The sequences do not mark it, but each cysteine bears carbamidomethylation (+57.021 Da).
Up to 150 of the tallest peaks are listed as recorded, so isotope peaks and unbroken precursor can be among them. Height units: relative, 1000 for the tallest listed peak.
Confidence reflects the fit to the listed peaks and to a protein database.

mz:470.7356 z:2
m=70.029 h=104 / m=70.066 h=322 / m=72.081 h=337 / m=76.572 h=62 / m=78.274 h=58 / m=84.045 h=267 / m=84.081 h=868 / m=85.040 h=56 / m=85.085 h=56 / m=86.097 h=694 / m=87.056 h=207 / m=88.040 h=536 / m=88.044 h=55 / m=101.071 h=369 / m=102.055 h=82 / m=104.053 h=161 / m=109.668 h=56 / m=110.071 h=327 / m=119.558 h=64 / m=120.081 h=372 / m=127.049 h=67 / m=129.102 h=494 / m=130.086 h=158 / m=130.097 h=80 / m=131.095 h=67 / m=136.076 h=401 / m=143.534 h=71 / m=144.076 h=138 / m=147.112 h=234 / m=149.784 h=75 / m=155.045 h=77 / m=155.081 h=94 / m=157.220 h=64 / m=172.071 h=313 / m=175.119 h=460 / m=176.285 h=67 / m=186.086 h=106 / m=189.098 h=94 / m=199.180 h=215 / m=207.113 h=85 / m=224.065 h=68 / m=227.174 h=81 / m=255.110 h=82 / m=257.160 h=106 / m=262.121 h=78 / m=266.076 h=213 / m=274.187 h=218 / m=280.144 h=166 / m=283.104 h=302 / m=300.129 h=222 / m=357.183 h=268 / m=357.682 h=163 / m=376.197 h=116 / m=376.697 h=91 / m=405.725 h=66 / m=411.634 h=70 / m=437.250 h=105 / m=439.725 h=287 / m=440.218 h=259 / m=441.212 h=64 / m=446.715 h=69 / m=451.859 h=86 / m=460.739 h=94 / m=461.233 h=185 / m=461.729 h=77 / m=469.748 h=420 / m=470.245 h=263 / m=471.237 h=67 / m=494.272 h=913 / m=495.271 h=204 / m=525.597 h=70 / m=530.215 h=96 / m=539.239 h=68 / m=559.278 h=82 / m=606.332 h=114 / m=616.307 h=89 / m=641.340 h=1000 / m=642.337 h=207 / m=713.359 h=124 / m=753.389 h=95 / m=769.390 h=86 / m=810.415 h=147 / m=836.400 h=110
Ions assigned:
- y5, 641.340
- y4, 494.272
- y1, 175.119
- immonium Y, 136.076
- immonium F, 120.081
- immonium Q, 101.071
- immonium V, 72.081
- b2, 172.071
- b3-NH3, 283.104
- immonium Q-NH3, 84.045
- b3, 300.129
- y2, 274.187
- a1, 87.056
- y4 M+1, 495.271
- a2, 144.076
- y2-NH3, 257.160
- y3, 437.250
- y6, 769.390
- b2-NH3, 155.045
Best candidate: NGQFGYVR
Confidence: 0.99
Modified residues: none | Calculated monoisotopic mass: 939.4563 Da | Precursor error: +0.4 ppm | Backbone bonds with an ion: 6 of 7 | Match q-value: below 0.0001 | Source protein: Lipoprotein (BATR1942_13985, A0ABM5M0W3) | Location: 56-63 | Residues whose order the peaks leave open: N1-G2

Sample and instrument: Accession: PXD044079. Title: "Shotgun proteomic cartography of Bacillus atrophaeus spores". This sample is of Bacillus atrophaeus ATCC 9372 origin. Experimental condition: strain: ATCC 9372; material: spores; extract: SDS-PAGE single band, trypsin digest. Proteins were cut into peptides with trypsin. For these measurements the instrument was Q Exactive HF.